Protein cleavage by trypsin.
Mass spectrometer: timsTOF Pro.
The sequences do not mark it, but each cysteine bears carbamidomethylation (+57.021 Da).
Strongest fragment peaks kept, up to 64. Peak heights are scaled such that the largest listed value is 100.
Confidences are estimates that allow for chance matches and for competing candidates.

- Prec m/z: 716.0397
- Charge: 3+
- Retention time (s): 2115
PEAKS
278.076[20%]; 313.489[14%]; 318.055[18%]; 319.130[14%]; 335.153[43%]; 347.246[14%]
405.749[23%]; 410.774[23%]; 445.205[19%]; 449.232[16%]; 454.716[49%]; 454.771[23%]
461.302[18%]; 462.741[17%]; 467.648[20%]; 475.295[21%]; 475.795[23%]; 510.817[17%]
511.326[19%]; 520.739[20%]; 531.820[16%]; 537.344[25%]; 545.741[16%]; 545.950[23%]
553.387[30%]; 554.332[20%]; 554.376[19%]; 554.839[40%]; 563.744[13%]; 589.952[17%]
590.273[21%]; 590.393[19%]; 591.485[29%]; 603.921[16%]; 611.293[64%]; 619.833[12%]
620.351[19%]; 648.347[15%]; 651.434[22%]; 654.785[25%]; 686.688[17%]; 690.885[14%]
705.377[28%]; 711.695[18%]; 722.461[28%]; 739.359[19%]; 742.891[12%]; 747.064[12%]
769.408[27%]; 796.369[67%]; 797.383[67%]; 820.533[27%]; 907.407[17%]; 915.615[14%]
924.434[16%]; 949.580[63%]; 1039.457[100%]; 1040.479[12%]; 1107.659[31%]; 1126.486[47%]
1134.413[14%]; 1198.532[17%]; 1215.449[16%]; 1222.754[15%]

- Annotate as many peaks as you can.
  m/z 1039.457: y8
m/z 797.383: y14++
m/z 796.369: y6
m/z 611.293: y4
m/z 949.580: b9
m/z 1126.486: y9
m/z 335.153: y2
m/z 1107.659: b11
m/z 553.387: b5
m/z 820.533: b8
m/z 654.785: y11-H2O++
m/z 475.795: b9++ iso1
m/z 410.774: b8++
m/z 475.295: b9++
m/z 590.273: y10-H2O++
m/z 554.332: b11++
m/z 739.359: y5
m/z 510.817: b10++
m/z 907.407: y7-NH3
m/z 924.434: y7
m/z 563.744: y9++

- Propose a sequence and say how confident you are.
  GILRLPAVEASDQGQYLCR
P(correct): 0.99